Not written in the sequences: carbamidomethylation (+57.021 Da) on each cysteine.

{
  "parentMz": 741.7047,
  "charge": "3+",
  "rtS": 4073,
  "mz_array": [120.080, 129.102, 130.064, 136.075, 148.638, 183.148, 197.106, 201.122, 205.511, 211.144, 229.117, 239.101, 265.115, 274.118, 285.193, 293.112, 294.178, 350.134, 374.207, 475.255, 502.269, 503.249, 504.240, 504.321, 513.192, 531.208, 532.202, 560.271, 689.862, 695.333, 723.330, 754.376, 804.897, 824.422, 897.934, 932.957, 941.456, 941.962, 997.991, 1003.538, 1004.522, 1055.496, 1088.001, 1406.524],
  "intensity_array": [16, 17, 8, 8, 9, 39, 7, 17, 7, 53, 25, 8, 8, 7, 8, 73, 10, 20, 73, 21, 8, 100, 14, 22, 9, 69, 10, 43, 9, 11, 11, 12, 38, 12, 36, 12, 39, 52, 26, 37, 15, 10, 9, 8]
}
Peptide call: LDLSWTESCKPTATEPLFK
Est. probability: 99%
Theoretical neutral mass: 2222.0929 Da
Precursor error: -0.3 ppm
Intensity explained: 37%
Specificity: one end was not made by the enzyme
Residues whose order the peaks leave open: S8-K10, P11-E15, P16-L17, F18-K19
Peak assignments: 120.080 -> imm(F), 129.102 -> y1-H2O, 201.122 -> a2, 229.117 -> b2, 294.178 -> y2, 502.269 -> y9++, 504.321 -> y4, 689.862 -> y12++, 754.376 -> y13++, 804.897 -> y14++, 897.934 -> y15++, 932.957 -> y16-NH3++, 941.456 -> y16++, 941.962 -> y16++ M+1, 997.991 -> y17++, 1003.538 -> y9, 1055.496 -> y18++

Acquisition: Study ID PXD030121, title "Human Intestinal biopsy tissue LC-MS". The sample was prepared from Homo sapiens. Recorded for this sample: material: colon biopsy tissue; clinical group: severe ulcerative colitis; treatment: none (no infliximab history). The protein sample was treated with trypsin for digestion. Mass spectrometer: Orbitrap Exploris 480. Fragmentation method: HCD.